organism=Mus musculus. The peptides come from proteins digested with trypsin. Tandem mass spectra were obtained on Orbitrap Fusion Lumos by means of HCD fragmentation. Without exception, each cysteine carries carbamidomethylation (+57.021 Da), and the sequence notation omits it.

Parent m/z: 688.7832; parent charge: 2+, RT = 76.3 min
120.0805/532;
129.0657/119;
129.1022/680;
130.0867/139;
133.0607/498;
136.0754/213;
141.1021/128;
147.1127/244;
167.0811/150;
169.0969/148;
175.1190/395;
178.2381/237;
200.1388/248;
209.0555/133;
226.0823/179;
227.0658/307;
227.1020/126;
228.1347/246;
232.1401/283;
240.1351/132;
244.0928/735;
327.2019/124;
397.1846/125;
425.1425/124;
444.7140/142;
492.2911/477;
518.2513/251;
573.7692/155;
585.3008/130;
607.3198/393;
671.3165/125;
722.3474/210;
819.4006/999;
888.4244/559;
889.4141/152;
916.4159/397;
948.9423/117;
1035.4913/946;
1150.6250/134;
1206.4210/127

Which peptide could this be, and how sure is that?
DQFS(ph)PDDFLGR
Confidence in the match: high, 99%

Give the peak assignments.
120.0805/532 Imm-F;
129.0657/119 ?;
129.1022/680 ?;
130.0867/139 ?;
133.0607/498 ?;
136.0754/213 ?;
141.1021/128 ?;
147.1127/244 ?;
167.0811/150 ?;
169.0969/148 ?;
175.1190/395 y1;
178.2381/237 ?;
200.1388/248 ?;
209.0555/133 ?;
226.0823/179 b2-18;
227.0658/307 b2-17;
227.1020/126 ?;
228.1347/246 ?;
232.1401/283 y2;
240.1351/132 ?;
244.0928/735 b2;
327.2019/124 ?;
397.1846/125 ?;
425.1425/124 ?;
444.7140/142 y8-98(2+);
492.2911/477 y4;
518.2513/251 y9-98(2+);
573.7692/155 ?;
585.3008/130 ?;
607.3198/393 y5;
671.3165/125 ?;
722.3474/210 y6;
819.4006/999 y7;
888.4244/559 y8-98;
889.4141/152 ?;
916.4159/397 ?;
948.9423/117 ?;
1035.4913/946 y9-98;
1150.6250/134 ?;
1206.4210/127 ?

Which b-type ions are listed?
b2.

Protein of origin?
Intersectin-1 (Itsn1, Q9Z0R4), residues 1660 to 1670 (other genes whose proteins hold it: 2).